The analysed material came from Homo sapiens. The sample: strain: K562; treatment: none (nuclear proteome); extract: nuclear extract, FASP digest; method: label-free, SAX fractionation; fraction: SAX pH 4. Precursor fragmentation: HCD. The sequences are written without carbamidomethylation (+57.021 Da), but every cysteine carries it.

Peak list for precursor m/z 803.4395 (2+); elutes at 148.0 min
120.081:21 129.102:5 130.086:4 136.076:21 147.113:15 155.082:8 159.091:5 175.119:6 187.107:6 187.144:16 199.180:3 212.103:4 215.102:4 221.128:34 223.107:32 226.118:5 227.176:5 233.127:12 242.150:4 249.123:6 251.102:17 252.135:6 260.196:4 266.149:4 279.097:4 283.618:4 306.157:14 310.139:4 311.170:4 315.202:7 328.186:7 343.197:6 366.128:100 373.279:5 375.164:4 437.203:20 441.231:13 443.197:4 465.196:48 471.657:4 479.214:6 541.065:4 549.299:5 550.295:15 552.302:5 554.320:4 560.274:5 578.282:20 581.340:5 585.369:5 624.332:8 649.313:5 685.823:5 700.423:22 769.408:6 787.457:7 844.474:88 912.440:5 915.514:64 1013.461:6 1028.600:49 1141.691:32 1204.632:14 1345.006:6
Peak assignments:
y1-H2O: 129.10
y1-NH3: 130.09
immonium Y: 136.08
y1: 147.11
DV-CO internal: 187.11
IL-CO internal: 199.18
DV internal: 215.10
a2: 223.11
IL internal: 227.18
LAG internal: 242.15
b2: 251.10
y2: 260.20
YD internal: 279.10
DVI internal: 328.19
b3: 366.13
y3: 373.28
a4: 437.20
PTEL internal: 441.23
b4: 465.20
PTELL internal: 554.32
b5-H2O: 560.27
b5: 578.28
y5-H2O: 585.37
y6: 700.42
y7: 787.46
y8: 844.47
y9: 915.51
y10: 1028.60
y11: 1141.69
Top hit: SYDVILAGSPTELLK - high
Modifications: none | Mass error: -1.1 ppm | Explained intensity: 70% | Backbone bonds with an ion: 11 of 14 | Protein match: Multifunctional procollagen lysine hydroxylase and glycosyltransferase LH3 (PLOD3, O60568) | Protein's organism: Homo sapiens